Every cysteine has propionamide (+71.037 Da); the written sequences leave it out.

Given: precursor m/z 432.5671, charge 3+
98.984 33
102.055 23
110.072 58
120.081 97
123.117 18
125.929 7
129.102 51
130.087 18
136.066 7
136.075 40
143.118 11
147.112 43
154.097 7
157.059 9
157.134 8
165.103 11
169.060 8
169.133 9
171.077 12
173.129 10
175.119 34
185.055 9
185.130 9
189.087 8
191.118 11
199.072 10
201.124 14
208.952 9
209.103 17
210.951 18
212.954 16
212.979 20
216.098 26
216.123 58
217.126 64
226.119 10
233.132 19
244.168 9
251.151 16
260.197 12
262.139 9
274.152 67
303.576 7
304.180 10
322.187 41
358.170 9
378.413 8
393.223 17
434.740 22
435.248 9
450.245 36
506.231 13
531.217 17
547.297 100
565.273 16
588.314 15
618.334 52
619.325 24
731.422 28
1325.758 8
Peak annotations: 175.119 = y1 +R, 322.187 = y2 +F, 393.223 = y3 +A, 450.245 = y4 +G, 547.297 = y5 +P, 274.152 = y5++, 618.334 = y6 +A, 731.422 = y7 +I, 434.740 = y8++ +H, 565.273 = b5, 216.098 = a2, 157.134 = LA-CO internal, 185.130 = LA internal, 209.103 = AH internal, 226.119 = APG internal, 251.151 = HI internal, 102.055 = immonium E, 110.072 = immonium H, 120.081 = immonium F
Shortlist:
1. NELAHIAPGAFR (firm, 99%)
Modified residues: none
Theoretical neutral mass: 1294.6782 Da
Mass error: +1.0 ppm
Cleavages seen: 8 of 11
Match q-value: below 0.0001
Protein match: Leucine rich repeat containing 15 (LRRC15, A0AAA9SWJ8)
Location: 200-211
Stretches of unproven order: N1-A4

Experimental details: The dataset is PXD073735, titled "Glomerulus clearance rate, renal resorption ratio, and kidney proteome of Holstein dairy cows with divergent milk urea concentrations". The sample under study is from Bos taurus. The sample: strain: German Holstein; material: kidney cortex and medulla; medium: total mixed ration, 15% crude protein. Digestion enzyme: trypsin. Measured on Q Exactive HF.